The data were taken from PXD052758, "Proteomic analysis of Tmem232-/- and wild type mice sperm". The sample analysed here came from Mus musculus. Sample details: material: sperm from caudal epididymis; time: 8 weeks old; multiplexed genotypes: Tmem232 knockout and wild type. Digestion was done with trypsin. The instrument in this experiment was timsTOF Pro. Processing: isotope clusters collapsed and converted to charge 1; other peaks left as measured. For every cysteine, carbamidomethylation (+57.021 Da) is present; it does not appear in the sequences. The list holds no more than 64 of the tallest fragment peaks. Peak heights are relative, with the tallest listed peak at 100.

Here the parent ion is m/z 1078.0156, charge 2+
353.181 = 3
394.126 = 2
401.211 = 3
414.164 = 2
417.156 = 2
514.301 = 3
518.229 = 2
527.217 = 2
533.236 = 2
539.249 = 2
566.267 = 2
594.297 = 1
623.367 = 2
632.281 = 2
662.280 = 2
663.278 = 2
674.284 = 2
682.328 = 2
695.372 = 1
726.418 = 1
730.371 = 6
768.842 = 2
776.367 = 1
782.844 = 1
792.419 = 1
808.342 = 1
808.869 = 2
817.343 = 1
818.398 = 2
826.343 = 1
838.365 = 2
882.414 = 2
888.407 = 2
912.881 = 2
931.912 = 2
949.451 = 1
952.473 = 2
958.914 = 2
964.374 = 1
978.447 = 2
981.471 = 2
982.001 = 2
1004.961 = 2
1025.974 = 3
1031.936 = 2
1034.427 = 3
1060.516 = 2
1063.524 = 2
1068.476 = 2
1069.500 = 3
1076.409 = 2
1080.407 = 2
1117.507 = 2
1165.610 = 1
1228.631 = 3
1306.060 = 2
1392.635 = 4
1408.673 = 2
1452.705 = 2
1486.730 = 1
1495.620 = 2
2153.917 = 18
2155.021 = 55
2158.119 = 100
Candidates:
#1 EKYTFEEIQQETDIPER (probable, 90%)
PTMs: none
Elemental formula: C94H143N23O35
Calculated monoisotopic mass: 2154.0117 Da
Share of listed intensity explained: 27%
Bonds covered: 6 of 16
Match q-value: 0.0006
Order not fixed by the main ion series: E1-K2, Y3-F5, I8-E11, T12-D13, P15-R17
Ions assigned:
2155.021  prec
730.371  y6
401.211  y3
514.301  y4
1228.631  y10
1069.500  prec-NH3++
808.869  y13-NH3++
1004.961  y16-NH3++
1486.730  y12
949.451  y15++